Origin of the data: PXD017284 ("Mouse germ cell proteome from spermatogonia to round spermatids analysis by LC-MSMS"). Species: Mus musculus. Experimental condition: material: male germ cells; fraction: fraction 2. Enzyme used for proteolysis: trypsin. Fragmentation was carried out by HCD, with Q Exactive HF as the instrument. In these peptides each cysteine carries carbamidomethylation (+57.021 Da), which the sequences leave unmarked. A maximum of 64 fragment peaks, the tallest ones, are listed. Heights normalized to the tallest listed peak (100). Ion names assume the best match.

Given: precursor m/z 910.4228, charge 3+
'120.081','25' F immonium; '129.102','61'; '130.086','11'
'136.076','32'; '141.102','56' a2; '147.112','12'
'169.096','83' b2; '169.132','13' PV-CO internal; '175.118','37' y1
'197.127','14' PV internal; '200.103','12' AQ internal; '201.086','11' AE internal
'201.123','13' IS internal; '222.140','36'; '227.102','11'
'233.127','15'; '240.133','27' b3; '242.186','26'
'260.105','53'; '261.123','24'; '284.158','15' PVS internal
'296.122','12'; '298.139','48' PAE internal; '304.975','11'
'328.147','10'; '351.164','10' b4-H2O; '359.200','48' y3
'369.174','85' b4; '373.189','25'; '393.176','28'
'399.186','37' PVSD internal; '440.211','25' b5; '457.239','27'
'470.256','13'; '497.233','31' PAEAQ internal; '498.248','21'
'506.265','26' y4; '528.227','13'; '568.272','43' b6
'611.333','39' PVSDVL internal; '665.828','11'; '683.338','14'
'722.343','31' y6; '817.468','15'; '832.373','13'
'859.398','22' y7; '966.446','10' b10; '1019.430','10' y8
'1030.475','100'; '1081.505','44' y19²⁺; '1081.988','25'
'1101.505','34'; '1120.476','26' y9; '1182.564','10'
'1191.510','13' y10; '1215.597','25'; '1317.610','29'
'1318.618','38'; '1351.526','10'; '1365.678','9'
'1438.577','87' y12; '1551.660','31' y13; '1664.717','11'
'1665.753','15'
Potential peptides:
1. APAEAQPVSDVLISCATCHSEFPSR	high
Mods: only the fixed ones; Elemental formula: C115H181N33O40S2; Explained intensity: 55%; Protein: DnaJ homolog subfamily C member 21 (Dnajc21, E9Q8D0); Protein positions: 471-495; Species: Mus musculus; Observed mass: 2728.247 Da